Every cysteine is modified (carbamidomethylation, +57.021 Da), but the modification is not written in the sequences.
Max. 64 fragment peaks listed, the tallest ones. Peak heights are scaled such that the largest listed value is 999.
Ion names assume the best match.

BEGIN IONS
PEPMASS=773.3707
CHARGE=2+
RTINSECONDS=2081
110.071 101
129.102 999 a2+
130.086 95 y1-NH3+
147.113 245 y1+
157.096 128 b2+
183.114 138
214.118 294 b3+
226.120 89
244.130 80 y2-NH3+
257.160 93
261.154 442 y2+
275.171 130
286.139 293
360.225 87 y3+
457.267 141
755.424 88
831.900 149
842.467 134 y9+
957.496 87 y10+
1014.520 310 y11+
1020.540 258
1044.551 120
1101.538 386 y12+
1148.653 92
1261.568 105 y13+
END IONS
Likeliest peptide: GVGACSGDSGGPLAVNK
Est. probability: 0.99
Error: +1.0 ppm
Intensity explained: 67%
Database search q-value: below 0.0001
From protein: chymotrypsin (A0A7M7GGX0)
Location: 202-218
Precursor neutral mass: 1544.727 Da
Order not shown by the fragments: G1-V2, S9-A14

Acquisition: Species of origin: Nasonia vitripennis. Proteins were proteolysed with trypsin. The measurements were made on Q Exactive HF.